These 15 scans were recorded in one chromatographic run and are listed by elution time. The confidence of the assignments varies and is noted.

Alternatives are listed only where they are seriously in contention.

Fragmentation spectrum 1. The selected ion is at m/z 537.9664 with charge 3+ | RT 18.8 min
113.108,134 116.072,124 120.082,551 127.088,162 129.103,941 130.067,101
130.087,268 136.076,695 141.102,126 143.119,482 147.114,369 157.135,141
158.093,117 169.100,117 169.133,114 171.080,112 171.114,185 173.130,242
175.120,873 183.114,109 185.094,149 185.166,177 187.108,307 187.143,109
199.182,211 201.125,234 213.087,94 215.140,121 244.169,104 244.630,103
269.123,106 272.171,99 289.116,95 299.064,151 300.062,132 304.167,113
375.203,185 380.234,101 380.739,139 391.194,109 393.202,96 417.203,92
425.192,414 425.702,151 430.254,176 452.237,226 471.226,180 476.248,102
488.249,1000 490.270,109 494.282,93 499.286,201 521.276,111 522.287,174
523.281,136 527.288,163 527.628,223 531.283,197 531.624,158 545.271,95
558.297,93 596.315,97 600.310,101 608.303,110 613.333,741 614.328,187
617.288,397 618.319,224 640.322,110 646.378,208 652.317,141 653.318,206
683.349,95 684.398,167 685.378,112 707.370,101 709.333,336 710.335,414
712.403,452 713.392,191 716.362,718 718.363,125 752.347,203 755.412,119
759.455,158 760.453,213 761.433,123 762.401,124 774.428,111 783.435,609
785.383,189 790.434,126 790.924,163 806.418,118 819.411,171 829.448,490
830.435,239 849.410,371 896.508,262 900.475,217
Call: K(me)VGAENVAIVEPSER
Confidence: leaning
Other candidates: KVGAE(me)NVAIVEPSER, doubtful
Positional isomers that this scan does not fully resolve.
Assignments for the first candidate: 141.10 [b3-H2O^2], 158.09 [y1-NH3], 175.12 [y1], 244.63 [y4^2], 304.17 [y2], 391.19 [y3], 471.23 [y4-NH3], 488.25 [y4], 499.29 [b5], 596.32 [b6-NH3], 613.33 [b6], 617.29 [y5], 712.40 [b7], 716.36 [y6], 783.44 [b8], 829.45 [y7], 896.51 [b9], 900.48 [y8]

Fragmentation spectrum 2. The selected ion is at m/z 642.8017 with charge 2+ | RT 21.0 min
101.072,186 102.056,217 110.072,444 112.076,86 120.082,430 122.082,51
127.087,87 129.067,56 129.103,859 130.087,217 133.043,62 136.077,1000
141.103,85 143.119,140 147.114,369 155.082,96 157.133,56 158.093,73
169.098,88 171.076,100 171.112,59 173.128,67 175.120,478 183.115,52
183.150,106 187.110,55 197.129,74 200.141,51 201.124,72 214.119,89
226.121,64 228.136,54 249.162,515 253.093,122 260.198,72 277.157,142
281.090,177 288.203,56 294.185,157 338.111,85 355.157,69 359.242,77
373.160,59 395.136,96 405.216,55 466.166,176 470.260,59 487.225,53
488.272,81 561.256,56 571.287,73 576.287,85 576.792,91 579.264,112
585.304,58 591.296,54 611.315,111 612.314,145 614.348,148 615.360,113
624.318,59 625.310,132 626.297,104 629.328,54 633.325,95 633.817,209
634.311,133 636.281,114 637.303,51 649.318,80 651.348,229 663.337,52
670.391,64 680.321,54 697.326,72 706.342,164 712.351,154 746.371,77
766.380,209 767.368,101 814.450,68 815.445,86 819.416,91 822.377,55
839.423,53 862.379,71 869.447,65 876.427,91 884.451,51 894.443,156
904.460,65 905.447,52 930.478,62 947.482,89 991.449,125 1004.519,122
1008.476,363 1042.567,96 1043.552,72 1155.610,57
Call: (fo)-DHGGALGPEEFK
Confidence: fairly confident
Other candidates: none in contention
Assignments: 102.06 [E immonium], 110.07 [H immonium], 120.08 [F immonium], 129.10 [y1-H2O], 130.09 [y1-NH3], 147.11 [y1], 253.09 [a2], 277.16 [y2-NH3], 281.09 [b2], 294.19 [y2], 338.11 [b3], 395.14 [b4], 405.22 [y3-H2O], 466.17 [b5], 561.26 [b6-H2O], 571.29 [y11^2], 579.26 [b6], 636.28 [b7], 649.32 [y5], 706.34 [y6], 819.42 [y7], 862.38 [b9], 930.48 [y9-NH3], 947.48 [y9], 1004.52 [y10]

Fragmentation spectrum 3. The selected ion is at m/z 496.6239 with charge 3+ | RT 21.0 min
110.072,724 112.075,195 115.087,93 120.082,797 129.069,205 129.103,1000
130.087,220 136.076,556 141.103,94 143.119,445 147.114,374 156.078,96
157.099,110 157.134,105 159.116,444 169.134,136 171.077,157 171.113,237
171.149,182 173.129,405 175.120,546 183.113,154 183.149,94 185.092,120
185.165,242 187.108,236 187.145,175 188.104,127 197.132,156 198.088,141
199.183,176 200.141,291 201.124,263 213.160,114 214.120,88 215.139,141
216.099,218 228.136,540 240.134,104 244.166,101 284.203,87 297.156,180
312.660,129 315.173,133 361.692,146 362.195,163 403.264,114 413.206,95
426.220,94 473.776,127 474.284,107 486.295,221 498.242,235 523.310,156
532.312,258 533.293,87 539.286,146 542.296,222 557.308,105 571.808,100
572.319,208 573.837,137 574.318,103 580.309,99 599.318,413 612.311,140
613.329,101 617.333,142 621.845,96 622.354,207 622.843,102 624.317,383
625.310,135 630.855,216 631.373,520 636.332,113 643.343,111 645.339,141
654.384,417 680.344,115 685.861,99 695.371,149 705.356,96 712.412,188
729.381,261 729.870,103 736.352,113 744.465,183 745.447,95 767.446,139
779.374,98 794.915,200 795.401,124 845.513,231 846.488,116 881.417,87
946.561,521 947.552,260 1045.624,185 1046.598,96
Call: AGVNTVTTLVENK(me)K
Confidence: fairly confident
Other candidates: none in contention
Assignments: 129.10 [y1-H2O], 130.09 [y1-NH3], 147.11 [y1], 200.14 [a3], 228.14 [b3], 403.26 [y3], 473.78 [y8^2], 523.31 [y9^2], 532.31 [y4], 542.30 [b6], 573.84 [y10^2], 621.85 [y11-H2O^2], 622.35 [y11-NH3^2], 630.86 [y11^2], 631.37 [y5], 643.34 [b7], 744.47 [y6], 845.51 [y7], 946.56 [y8], 1045.62 [y9]

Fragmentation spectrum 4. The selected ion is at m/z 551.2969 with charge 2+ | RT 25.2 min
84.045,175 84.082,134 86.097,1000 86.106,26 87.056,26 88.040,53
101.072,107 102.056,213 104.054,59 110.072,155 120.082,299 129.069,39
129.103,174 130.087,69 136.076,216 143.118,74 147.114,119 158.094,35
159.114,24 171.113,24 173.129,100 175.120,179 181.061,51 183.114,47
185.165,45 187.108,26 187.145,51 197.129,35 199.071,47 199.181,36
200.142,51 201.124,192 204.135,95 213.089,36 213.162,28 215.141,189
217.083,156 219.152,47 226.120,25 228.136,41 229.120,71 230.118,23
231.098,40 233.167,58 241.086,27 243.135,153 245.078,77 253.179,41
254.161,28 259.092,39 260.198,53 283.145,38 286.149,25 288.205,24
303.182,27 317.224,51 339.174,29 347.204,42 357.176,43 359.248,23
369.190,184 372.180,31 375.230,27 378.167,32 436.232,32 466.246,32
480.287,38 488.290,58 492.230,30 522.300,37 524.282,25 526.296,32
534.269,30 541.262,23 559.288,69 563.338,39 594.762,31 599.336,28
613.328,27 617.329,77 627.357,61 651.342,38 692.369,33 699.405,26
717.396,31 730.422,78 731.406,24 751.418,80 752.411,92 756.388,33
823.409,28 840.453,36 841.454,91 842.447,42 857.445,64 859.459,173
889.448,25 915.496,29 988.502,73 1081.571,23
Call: IEELEEALR
Confidence: leaning
Other candidates: IEELEAELR, doubtful; IEELNQS(fo)LK, doubtful
The evidence is split between these peptides.
Assignments for the first candidate: 84.05 [E-H2O immonium], 86.10 [L/I immonium], 102.06 [E immonium], 158.09 [y1-NH3], 175.12 [y1], 215.14 [a2], 243.14 [b2], 288.21 [y2], 359.25 [y3], 372.18 [b3], 488.29 [y4], 617.33 [y5], 730.42 [y6], 841.45 [y7-H2O], 859.46 [y7], 988.50 [y8]

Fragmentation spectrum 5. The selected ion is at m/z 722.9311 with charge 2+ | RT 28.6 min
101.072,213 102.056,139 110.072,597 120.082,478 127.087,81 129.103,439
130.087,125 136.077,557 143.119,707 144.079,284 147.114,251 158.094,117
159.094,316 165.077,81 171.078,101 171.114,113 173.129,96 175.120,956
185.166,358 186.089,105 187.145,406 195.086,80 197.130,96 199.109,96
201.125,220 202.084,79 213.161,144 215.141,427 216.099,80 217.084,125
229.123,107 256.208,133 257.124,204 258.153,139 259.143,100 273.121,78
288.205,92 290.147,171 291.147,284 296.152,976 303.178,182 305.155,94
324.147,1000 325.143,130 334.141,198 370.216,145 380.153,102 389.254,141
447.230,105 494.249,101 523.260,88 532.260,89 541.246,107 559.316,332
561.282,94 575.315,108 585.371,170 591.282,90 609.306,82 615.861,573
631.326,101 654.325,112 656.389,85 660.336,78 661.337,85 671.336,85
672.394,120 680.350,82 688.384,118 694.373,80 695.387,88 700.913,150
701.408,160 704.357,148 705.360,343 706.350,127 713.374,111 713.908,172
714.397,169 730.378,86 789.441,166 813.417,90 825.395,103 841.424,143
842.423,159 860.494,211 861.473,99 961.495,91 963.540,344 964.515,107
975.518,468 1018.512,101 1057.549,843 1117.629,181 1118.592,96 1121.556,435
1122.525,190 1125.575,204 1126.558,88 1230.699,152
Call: TILK(me)DATLTALDR
Confidence: fairly confident
Other candidates: none in contention
Assignments: 158.09 [y1-NH3], 175.12 [y1], 187.15 [a2], 197.13 [b2-H2O], 215.14 [b2], 273.12 [y2-NH3], 290.15 [y2], 370.22 [b7-H2O^2], 559.32 [y10^2], 575.32 [y5], 585.37 [b5], 615.86 [y11^2], 656.39 [b6], 672.39 [y12^2], 713.91 [prec-H2O^2], 714.40 [prec-NH3^2], 789.44 [y7], 860.49 [y8], 975.52 [y9], 1117.63 [y10], 1230.70 [y11]

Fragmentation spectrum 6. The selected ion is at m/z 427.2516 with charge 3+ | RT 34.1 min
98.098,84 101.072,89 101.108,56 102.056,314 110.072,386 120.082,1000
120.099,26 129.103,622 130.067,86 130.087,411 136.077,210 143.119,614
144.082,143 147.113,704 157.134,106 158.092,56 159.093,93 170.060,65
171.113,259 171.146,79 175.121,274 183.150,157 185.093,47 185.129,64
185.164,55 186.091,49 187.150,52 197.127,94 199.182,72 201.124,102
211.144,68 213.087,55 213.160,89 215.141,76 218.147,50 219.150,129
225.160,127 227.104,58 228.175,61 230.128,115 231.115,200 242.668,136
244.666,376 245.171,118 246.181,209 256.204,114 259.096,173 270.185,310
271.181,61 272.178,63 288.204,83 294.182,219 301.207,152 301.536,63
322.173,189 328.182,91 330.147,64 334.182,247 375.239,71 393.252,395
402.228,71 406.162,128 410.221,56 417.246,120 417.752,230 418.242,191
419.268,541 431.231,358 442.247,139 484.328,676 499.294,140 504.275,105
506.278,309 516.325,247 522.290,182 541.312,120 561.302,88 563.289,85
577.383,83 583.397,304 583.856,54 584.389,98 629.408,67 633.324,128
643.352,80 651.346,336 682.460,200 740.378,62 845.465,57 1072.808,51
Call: LK(me)YPLEEFVK
Confidence: fairly confident
Other candidates: none in contention
Assignments: 101.11 [K immonium], 102.06 [E immonium], 120.08 [F immonium], 129.10 [y1-H2O], 130.09 [y1-NH3], 136.08 [Y immonium], 147.11 [y1], 197.13 [y3^2], 246.18 [y2], 256.20 [b2], 375.24 [y3-H2O], 393.25 [y3], 406.16 [internal-EEF], 419.27 [b3], 431.23 [y7^2], 499.29 [b4-NH3], 504.28 [y4-H2O], 516.33 [b4], 522.29 [y4], 629.41 [b5], 633.32 [y5-H2O], 651.35 [y5]

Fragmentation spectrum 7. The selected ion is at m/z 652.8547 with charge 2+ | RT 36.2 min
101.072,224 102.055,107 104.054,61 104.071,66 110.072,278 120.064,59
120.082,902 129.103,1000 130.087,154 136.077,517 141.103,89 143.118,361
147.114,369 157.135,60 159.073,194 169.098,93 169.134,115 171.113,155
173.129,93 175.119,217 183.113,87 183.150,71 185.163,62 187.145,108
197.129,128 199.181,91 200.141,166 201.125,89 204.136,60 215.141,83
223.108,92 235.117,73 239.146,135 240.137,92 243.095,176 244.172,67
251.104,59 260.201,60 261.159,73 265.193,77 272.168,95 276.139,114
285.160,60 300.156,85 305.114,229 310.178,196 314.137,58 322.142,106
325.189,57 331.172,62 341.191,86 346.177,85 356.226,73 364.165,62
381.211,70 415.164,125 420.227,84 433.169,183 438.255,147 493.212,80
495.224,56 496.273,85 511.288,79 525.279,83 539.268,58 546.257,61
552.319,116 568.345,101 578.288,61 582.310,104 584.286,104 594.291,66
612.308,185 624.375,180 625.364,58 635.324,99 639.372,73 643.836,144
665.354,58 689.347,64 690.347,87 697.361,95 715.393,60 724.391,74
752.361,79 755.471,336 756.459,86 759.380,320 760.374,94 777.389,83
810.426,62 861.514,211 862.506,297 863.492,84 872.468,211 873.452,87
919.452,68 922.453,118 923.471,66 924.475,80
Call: (fo)-IPAANILGHENK
Confidence: tentative
Other candidates: none in contention
Assignments: 102.06 [E immonium], 110.07 [H immonium], 129.10 [y1-H2O], 130.09 [y1-NH3], 147.11 [y1], 261.16 [y2], 310.18 [b3], 381.21 [b4], 525.28 [y10-NH3^2], 582.31 [y11^2], 584.29 [y5], 643.84 [prec-H2O^2], 697.36 [y6], 924.48 [y8]

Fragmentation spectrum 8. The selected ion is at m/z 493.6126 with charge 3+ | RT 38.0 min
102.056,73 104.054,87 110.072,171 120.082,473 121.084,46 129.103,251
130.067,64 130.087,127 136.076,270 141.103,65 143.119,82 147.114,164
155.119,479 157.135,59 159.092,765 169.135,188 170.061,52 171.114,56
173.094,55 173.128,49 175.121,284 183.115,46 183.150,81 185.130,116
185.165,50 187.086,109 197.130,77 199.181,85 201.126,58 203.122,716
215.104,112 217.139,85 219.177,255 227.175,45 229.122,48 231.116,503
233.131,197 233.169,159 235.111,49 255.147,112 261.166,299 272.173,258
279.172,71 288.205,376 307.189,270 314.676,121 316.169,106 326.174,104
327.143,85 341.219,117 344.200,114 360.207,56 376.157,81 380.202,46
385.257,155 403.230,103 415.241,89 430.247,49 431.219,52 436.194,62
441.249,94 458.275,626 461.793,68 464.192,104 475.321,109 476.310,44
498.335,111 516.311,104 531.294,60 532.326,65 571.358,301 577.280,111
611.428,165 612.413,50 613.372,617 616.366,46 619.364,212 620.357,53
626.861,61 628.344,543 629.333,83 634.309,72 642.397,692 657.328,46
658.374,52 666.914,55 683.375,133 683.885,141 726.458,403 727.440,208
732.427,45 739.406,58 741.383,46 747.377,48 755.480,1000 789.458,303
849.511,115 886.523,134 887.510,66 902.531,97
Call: LPN(deam)NHIGISFIPR
Confidence: tentative
Other candidates: LPNN(deam)HIGISFIPR, doubtful
Positional isomers that this scan does not fully resolve.
Assignments for the first candidate: 110.07 [H immonium], 120.08 [F immonium], 121.08 [F immonium M+1], 175.12 [y1], 183.15 [a2], 255.15 [y2-NH3], 272.17 [y2], 326.17 [b3], 385.26 [y3], 532.33 [y4], 577.28 [b5], 619.36 [y5], 683.38 [y12^2], 732.43 [y6], 747.38 [b7], 789.46 [y7], 902.53 [y8]

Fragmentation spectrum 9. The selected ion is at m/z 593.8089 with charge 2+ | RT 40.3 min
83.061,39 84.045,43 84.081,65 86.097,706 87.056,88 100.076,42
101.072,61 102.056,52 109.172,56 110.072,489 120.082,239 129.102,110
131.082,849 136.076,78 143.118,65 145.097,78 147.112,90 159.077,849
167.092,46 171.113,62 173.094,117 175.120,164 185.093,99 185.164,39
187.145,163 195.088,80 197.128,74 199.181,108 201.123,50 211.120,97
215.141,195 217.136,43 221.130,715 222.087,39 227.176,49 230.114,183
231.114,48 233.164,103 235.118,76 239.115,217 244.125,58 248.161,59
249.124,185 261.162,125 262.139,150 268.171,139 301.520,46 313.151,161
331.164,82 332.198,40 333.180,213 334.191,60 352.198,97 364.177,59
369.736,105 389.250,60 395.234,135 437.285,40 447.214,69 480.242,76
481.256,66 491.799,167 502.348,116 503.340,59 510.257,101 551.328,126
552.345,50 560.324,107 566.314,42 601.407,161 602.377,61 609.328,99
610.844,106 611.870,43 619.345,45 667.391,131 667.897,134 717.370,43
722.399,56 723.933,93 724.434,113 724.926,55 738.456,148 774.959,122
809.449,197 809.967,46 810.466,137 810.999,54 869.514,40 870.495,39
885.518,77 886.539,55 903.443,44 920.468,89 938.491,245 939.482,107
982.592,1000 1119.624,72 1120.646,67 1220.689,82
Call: not identified

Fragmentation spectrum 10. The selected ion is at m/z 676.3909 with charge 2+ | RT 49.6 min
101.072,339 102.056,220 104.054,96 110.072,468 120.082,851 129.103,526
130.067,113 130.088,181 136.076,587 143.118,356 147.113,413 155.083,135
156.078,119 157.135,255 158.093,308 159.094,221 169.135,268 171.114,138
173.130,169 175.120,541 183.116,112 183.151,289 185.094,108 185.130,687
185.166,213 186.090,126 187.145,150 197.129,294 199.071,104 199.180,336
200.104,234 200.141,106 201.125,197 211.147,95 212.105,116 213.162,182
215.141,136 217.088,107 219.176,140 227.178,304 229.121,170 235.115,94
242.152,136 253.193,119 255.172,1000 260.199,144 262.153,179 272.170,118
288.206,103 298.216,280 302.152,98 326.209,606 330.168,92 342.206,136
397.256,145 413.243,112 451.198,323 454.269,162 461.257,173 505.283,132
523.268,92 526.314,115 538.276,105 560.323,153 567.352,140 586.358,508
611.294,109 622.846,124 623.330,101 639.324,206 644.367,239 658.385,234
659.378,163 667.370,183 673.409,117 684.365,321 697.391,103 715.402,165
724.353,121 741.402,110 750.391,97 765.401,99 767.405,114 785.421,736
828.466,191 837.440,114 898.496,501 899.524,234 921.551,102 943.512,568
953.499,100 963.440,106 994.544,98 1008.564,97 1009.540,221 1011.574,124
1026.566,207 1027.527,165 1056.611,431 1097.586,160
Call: (fo)-ILAQITGTEHLK
Confidence: fairly confident
Other candidates: none in contention
Assignments: 101.07 [Q immonium], 102.06 [E immonium], 110.07 [H immonium], 129.10 [y1-H2O], 130.09 [y1-NH3], 147.11 [y1], 227.18 [a2], 255.17 [b2], 260.20 [y2], 298.22 [a3], 326.21 [b3], 397.26 [y3], 454.27 [b4], 538.28 [b10-NH3^2], 567.35 [b5], 667.37 [prec-H2O^2], 684.37 [y6], 767.41 [y7-H2O], 785.42 [y7], 898.50 [y8], 1008.56 [y9-H2O], 1009.54 [y9-NH3], 1026.57 [y9], 1097.59 [y10]

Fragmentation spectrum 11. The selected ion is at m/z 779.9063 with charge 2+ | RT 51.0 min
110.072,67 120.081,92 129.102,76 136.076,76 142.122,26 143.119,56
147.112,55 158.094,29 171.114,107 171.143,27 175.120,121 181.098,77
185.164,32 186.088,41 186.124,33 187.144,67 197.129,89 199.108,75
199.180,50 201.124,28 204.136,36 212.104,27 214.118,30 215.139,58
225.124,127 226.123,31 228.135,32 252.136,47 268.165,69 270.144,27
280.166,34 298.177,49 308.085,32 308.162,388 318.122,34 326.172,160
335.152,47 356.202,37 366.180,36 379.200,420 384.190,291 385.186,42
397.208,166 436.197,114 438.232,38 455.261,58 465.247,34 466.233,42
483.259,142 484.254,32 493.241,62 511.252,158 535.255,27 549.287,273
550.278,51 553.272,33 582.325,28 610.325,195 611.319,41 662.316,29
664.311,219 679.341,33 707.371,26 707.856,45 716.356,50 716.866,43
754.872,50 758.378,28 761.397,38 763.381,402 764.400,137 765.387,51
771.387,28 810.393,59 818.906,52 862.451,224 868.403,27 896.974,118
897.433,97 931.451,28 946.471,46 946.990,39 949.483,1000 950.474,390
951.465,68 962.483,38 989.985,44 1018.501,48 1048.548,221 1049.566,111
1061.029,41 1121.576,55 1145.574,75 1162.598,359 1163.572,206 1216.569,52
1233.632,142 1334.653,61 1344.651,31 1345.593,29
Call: (fo)-VPTANVSVVDLTC(cam)R
Confidence: fairly confident
Other candidates: none in contention
Assignments: 158.09 [y1-NH3], 171.11 [internal-PT-CO], 175.12 [y1], 181.10 [internal-PT-H2O], 186.09 [internal-AN], 186.12 [internal-NV-CO], 187.14 [internal-LT-CO], 197.13 [a2], 199.11 [internal-PT], 214.12 [internal-NV], 215.14 [internal-LT], 225.12 [b2], 252.14 [internal-PTA-H2O], 270.14 [internal-PTA], 298.18 [a3], 308.16 [b3-H2O], 318.12 [y2-NH3], 326.17 [b3], 335.15 [y2], 379.20 [b4-H2O], 384.19 [internal-PTAN], 397.21 [b4], 436.20 [y3], 466.23 [y8-H2O^2], 483.26 [a5], 493.24 [b5-H2O], 511.25 [b5], 549.29 [y4], 582.33 [a6], 610.33 [b6], 664.31 [y5], 679.34 [b7-H2O], 707.37 [y13-H2O^2], 707.86 [y13-NH3^2], 763.38 [y6], 771.39 [prec-NH3^2], 862.45 [y7], 949.48 [y8], 1048.55 [y9], 1145.57 [y10-NH3], 1162.60 [y10], 1233.63 [y11]

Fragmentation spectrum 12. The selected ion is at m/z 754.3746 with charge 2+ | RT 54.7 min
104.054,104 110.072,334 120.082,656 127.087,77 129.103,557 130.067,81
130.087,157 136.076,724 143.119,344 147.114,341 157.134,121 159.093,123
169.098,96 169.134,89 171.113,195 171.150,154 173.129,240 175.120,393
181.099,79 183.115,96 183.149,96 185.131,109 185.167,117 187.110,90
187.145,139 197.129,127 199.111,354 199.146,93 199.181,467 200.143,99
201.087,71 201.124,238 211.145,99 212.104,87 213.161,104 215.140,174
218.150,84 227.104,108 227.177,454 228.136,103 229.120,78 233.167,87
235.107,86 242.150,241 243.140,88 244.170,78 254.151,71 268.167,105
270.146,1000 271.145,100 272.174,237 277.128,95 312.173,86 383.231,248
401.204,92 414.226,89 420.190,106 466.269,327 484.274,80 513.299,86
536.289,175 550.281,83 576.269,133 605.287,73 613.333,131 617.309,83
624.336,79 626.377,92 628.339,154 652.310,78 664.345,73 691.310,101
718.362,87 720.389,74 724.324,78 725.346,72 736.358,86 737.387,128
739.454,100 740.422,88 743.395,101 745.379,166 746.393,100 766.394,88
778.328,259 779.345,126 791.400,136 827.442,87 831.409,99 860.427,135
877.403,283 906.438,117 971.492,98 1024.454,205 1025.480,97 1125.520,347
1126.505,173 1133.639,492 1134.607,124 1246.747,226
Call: (fo)-GLAITFVSDENDAK
Confidence: fairly confident
Other candidates: none in contention
Assignments: 120.08 [F immonium], 129.10 [y1-H2O], 130.09 [y1-NH3], 147.11 [y1], 171.11 [a2], 181.10 [b2-H2O], 199.11 [b2], 201.12 [y2-NH3], 218.15 [y2], 242.15 [a3], 270.15 [b3], 383.23 [b4], 466.27 [b5-H2O], 484.27 [b5], 576.27 [y5], 613.33 [b6-H2O], 745.38 [prec-H2O^2], 778.33 [y7], 877.40 [y8], 1024.45 [y9], 1125.52 [y10]

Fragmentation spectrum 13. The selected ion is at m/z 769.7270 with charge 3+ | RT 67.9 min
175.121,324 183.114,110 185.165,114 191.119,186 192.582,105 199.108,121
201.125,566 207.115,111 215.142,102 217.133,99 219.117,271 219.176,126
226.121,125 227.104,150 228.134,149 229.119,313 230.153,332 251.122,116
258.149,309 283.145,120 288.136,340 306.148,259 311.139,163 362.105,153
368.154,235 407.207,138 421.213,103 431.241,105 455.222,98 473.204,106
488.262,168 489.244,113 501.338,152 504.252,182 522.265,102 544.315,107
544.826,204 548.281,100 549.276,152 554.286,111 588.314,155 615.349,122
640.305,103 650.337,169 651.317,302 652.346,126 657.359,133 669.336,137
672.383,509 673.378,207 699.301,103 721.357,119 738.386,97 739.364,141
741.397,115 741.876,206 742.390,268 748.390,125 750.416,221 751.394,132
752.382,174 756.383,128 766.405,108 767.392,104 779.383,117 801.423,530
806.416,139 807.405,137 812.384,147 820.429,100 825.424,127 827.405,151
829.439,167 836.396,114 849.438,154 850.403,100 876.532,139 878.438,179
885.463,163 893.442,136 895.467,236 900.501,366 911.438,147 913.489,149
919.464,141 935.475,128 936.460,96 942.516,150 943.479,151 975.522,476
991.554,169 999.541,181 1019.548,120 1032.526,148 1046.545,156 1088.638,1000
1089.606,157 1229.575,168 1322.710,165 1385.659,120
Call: (cam)-TVYTFVGPPEC(cam)VVEGALNAAR
Confidence: doubtful
Other candidates: none in contention
Assignments: 175.12 [y1], 230.15 [a2], 258.15 [b2], 421.21 [b3], 431.24 [y4], 504.25 [b4-H2O], 522.27 [b4], 544.32 [y5], 615.35 [y6], 651.32 [b5-H2O], 669.34 [b5], 672.38 [y7], 741.88 [y14^2], 801.42 [y8], 807.41 [b7-H2O], 825.42 [b7], 893.44 [y17^2], 900.50 [y9], 935.48 [y18-NH3^2], 999.54 [y10], 1019.55 [b9], 1385.66 [y13]

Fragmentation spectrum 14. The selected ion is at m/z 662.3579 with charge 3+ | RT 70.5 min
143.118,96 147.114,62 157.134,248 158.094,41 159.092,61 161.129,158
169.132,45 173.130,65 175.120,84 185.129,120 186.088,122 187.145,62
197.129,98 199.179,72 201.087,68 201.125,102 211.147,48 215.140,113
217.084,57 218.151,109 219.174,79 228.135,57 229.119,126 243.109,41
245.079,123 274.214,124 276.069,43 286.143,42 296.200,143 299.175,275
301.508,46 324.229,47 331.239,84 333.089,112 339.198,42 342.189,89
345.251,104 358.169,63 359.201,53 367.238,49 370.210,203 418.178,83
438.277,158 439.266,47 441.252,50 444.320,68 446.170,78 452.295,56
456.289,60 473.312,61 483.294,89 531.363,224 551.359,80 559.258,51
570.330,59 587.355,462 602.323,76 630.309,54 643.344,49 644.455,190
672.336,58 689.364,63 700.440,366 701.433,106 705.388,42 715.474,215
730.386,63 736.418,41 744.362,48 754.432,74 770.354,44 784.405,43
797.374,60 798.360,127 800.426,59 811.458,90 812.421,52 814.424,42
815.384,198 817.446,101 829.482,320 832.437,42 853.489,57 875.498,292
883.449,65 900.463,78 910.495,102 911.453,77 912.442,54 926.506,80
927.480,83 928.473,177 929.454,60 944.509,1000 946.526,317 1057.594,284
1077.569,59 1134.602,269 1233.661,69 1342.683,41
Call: unassigned

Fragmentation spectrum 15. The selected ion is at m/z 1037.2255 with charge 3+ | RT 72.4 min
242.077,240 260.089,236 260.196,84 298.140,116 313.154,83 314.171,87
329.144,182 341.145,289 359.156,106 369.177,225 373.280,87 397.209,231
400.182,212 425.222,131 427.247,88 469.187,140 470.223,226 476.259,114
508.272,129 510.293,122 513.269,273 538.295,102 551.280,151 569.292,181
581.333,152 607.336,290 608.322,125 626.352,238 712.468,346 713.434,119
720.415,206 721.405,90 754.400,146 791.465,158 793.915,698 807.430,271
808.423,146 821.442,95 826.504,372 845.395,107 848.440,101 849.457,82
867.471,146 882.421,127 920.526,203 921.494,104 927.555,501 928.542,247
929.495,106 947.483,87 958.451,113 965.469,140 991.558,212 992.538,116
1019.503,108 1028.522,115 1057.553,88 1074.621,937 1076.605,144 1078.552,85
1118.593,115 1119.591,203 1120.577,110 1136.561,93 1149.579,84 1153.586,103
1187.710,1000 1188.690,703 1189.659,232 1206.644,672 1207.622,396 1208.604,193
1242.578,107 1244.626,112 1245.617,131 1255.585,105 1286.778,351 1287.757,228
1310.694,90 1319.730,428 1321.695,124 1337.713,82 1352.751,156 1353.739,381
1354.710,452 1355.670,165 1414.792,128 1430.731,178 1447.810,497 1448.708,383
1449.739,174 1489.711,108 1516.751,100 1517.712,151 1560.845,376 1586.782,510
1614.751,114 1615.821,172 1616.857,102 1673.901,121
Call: not identified

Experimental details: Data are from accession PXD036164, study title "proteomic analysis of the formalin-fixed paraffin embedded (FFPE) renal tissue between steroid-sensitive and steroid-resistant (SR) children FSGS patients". Sample origin: Homo sapiens. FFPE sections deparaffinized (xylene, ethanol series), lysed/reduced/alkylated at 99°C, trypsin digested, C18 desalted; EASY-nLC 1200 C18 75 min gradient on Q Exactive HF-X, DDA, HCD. Experimental condition: material: kidney biopsy, formalin-fixed paraffin-embedded; clinical group: focal segmental glomerulosclerosis (children). The enzyme used for digestion was trypsin. Fragmented using HCD.